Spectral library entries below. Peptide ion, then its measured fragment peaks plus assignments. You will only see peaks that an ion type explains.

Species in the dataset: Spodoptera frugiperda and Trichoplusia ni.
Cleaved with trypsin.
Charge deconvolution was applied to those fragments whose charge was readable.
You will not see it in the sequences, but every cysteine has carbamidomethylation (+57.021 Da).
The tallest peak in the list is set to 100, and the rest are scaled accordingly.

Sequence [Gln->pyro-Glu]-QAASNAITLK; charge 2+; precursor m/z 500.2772
129.1019 : 32% "y1-H2O"
130.0861 : 12% "y1-NH3"
131.0814 : 12% "internal AS-CO"
147.1132 : 69% "y1"
155.0813 : 41% "a2"
159.0765 : 8% "internal AS"
183.0763 : 13% "b2"
184.0712 : 8% "internal SN-H2O"
202.0822 : 10% "internal SN"
215.1373 : 9% "internal IT"
226.1192 : 15% "a3"
254.1137 : 31% "b3"
260.1972 : 30% "y2"
341.1436 : 10% "b4"
361.2438 : 100% "y3"
474.3291 : 46% "y4"
526.2270 : 93% "b6"
545.3657 : 86% "y5"
659.4092 : 80% "y6"
729.4179 : 30% "y7-NH3"
746.4472 : 88% "y7"
Reliability: very strong, 99%